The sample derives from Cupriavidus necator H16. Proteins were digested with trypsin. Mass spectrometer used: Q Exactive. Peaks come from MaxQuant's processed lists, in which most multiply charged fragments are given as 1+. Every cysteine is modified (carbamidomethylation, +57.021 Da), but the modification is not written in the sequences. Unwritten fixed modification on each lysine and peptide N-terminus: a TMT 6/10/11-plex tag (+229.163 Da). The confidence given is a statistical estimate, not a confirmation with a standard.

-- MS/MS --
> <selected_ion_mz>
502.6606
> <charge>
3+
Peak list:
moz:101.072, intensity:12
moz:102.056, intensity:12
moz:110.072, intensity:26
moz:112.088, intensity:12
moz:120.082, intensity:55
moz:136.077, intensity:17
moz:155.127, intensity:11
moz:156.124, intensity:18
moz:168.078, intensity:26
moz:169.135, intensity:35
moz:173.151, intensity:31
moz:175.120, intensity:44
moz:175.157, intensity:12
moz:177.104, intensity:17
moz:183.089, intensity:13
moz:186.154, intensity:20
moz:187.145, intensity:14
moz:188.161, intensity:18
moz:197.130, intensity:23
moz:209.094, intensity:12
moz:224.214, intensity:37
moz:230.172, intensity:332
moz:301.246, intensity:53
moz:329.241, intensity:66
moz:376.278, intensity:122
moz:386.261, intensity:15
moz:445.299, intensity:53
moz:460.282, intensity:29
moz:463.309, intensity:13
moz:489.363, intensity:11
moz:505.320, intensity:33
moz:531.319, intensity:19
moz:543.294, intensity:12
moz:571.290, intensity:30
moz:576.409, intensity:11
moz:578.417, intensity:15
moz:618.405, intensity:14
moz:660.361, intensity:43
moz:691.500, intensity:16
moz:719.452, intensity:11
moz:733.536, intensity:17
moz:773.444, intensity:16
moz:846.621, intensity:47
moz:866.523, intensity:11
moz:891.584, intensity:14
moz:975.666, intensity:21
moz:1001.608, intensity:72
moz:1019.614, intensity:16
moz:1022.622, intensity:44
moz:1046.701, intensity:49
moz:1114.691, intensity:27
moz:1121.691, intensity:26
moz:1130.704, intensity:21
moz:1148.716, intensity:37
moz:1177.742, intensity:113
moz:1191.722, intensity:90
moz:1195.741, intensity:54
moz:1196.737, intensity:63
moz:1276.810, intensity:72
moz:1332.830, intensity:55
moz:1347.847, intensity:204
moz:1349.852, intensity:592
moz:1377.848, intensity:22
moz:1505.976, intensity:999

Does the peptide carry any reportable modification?
No modifications to list.

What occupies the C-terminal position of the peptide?
K, that is, lysine.

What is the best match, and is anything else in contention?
{"VMAELKK": 0.99}

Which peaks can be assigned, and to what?
376.278 [y1]; 733.536 [y2]; 846.621 [y3]; 975.666 [y4]; 1046.701 [y5]; 1177.742 [y6]; 329.241 [b1]; 460.282 [b2]; 531.319 [b3]; 660.361 [b4]; 773.444 [b5]; 1130.704 [b6]; 301.246 [a1]; 1505.976 [precursor]; 102.056 [imm E]; 230.172 [tag ion]

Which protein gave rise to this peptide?
ABC transporter substrate-binding protein (H16_A3660, Q0K5K4), residues 331 to 337.

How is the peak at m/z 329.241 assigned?
m/z 329.241 represents b1, namely the first residue (V), charge 1+.